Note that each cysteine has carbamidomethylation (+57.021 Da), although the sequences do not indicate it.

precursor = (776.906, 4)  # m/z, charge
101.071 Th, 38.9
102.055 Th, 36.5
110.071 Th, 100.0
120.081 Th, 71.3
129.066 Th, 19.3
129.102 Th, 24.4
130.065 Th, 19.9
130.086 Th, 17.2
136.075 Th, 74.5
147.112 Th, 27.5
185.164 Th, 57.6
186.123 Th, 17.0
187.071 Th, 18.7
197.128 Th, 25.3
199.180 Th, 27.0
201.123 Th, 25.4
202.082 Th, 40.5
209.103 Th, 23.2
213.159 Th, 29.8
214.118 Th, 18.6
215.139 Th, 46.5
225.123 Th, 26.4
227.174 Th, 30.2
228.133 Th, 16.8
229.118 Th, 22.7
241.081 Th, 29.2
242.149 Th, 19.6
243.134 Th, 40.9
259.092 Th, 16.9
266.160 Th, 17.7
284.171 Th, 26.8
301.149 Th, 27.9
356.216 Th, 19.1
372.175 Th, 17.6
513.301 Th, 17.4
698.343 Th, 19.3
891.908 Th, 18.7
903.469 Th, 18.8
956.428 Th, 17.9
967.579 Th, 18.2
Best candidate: LVSNVVELLLLEELQEDEGANVDLDAHK (90%)
Modified residues: none; Chemical formula: C135H222N34O49; Theoretical neutral mass: 3103.5925 Da; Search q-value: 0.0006; Species: Brugia malayi; Termini: one end was not made by the enzyme
Labelled peaks: 147.112: y1+, 284.171: y2+, 698.343: y6+, 891.908: y16++, 956.428: y17++, 213.159: b2+, 513.301: b5+, 967.579: b9+, 129.102: y1-H2O+, 130.086: y1-NH3+, 266.160: y2-H2O+, 185.164: a2+, 301.149: int(VSN), 356.216: int(ELL), 372.175: int(LEE), 101.071: immonium Q, 102.055: immonium E, 110.071: immonium H

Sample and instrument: Taxon: Brugia malayi. Recorded for this sample: material: microfilariae; time: microfilariae; treatment: PNGase F deglycosylation in 18O water; extract: total tryptic peptides (no enrichment). The sample was digested using trypsin. MS/MS on Q Exactive, fragmentation by HCD.